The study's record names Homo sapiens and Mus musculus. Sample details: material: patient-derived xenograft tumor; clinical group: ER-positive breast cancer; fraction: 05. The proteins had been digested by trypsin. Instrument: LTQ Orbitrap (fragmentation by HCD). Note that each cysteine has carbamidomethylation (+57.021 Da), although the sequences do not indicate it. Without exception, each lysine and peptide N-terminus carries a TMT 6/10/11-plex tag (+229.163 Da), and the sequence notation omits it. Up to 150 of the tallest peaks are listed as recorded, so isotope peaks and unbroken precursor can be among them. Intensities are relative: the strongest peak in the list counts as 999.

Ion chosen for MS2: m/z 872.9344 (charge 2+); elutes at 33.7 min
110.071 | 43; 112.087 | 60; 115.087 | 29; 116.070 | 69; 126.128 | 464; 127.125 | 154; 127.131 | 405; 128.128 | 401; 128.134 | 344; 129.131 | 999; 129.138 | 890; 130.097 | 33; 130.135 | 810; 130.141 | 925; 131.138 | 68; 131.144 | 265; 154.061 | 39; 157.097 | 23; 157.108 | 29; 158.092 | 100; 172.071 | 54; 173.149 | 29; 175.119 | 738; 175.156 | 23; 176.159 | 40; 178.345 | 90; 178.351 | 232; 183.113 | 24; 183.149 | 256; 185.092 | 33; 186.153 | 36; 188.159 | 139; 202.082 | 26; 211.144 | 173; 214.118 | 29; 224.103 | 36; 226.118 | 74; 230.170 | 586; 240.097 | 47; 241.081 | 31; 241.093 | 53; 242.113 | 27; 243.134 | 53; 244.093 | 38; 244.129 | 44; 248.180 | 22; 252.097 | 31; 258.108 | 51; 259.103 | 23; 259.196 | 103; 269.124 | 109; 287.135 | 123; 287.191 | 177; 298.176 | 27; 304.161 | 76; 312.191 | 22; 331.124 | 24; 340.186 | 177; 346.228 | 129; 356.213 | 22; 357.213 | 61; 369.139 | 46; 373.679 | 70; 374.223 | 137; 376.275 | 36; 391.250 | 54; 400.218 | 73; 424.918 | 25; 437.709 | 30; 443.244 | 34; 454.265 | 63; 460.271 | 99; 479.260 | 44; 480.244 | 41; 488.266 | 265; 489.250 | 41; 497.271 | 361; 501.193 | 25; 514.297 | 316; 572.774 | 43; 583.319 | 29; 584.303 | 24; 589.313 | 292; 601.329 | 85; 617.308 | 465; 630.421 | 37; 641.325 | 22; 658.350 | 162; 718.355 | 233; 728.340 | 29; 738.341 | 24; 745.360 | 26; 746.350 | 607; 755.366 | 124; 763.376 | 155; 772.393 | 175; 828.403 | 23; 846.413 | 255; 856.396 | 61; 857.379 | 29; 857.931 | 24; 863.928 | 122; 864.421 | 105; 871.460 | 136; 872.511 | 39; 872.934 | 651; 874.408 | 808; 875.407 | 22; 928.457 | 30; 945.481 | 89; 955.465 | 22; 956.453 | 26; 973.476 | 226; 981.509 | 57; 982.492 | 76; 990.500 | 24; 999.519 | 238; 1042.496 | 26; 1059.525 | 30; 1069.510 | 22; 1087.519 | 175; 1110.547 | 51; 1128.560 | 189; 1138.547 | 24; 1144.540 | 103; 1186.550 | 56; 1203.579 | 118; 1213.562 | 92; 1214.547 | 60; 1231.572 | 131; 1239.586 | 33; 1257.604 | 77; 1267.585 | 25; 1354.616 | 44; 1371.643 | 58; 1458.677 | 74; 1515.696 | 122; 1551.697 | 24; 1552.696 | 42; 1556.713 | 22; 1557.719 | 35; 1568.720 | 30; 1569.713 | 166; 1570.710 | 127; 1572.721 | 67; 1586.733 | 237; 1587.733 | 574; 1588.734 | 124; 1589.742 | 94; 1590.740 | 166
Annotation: 175.119 y1 +R, 304.161 y2 +E, 514.297 y4 +PL, 601.329 y5 +S, 658.350 y6 +G, 772.393 y7 +N, 999.519 y9 +QV, 1128.560 y10 +E, 1257.604 y11 +E, 1371.643 y12 +N, 1458.677 y13 +S, 287.191 b1 +G, 374.223 b2 +S, 488.266 b3 +N, 617.308 b4 +E, 746.350 b5 +E, 973.476 b7 +QV, 1087.519 b8 +N, 1144.540 b9 +G, 1231.572 b10 +S, 157.108 y1-H2O, 158.092 y1-NH3, 287.135 y2-NH3, 400.218 y3-NH3, 497.271 y4-NH3, 583.319 y5-H2O, 584.303 y5-NH3, 641.325 y6-NH3, 755.366 y7-NH3, 981.509 y9-H2O, 982.492 y9-NH3, 1110.547 y10-H2O, 1239.586 y11-H2O, 1354.616 y12-NH3, 356.213 b2-H2O, 728.340 b5-H2O, 856.396 b6-H2O, 857.379 b6-NH3, 955.465 b7-H2O, 956.453 b7-NH3, 1069.510 b8-H2O, 1213.562 b10-H2O, 1214.547 b10-NH3, 259.196 a1, 346.228 a2, 460.271 a3, 589.313 a4, 718.355 a5, 945.481 a7, 1059.525 a8, 1203.579 a10, 863.928 parent-H2O++, 872.934 parent++, 157.097 int. SP-CO, 172.071 int. NG, 183.149 int. PL-CO, 185.092 int. SP, 202.082 int. SN, 211.144 int. PL, 214.118 int. VN, 224.103 int. GSP-H2O, 240.097 int. EQ-H2O, 241.093 int. NGS-H2O, 242.113 int. GSP, 243.134 int. LE, 244.093 int. NE, 258.108 int. EQ, 259.103 int. NGS, 298.176 int. SPL, 331.124 int. SNE, 340.186 int. PLE, 501.193 int. NEEQ, 112.087 imm(R-NH3), 230.170 whole tag, 126.128 tag reporter, 127.125 tag reporter, 127.131 tag reporter, 128.128 tag reporter, 128.134 tag reporter, 129.131 tag reporter, 129.138 tag reporter, 130.135 tag reporter, 130.141 tag reporter, 131.138 tag reporter, 131.144 tag reporter
Call: GSNEEQVNGSPLER
Probability: 99%
Close rivals: none close
Cleavages seen: 11 of 13
Protein's organism: Homo sapiens
Observed mass: 1743.854 Da